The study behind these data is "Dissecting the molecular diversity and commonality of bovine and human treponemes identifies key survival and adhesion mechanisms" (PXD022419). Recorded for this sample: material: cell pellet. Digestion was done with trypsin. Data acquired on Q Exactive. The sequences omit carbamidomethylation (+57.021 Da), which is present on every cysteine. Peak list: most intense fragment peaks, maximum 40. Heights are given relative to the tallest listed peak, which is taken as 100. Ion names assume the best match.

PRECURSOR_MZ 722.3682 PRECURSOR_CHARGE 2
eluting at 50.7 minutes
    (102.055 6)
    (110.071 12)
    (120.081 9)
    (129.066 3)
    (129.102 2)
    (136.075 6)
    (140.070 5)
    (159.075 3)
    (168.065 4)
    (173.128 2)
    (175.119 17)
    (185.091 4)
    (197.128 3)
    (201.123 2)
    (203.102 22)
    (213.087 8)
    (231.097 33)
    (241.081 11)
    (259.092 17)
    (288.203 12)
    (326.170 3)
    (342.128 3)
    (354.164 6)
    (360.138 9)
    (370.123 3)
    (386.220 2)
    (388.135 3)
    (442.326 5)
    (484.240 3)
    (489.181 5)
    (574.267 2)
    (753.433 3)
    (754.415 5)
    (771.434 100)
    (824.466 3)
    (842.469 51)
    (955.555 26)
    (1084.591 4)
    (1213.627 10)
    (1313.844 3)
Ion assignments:
ion	m/z
y7	771.43
y8	842.47
b2	231.10
y9	955.56
a2	203.10
int EE	259.09
y1	175.12
y2	288.20
int EE-H2O	241.08
b3	360.14
b2-H2O	213.09
immonium E	102.06
b4	489.18
y7-NH3	754.42
y10	1084.59
int PS	185.09
b3-H2O	342.13
int EEE	388.14
int EEE-H2O	370.12
y8-H2O	824.47
int PSVAE	484.24
y7^2+	386.22
First choice: TEEELAPSVAELR - very high, 99%
Elemental formula: C61H102N16O24
Precursor mass error: -2.4 ppm
Explained intensity: 81%
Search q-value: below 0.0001
Protein: UDP-N-acetylmuramoylalanine--D-glutamate ligase (murD, A0AA87NQ81)
Location: 47-59
Observed mass: 1442.722 Da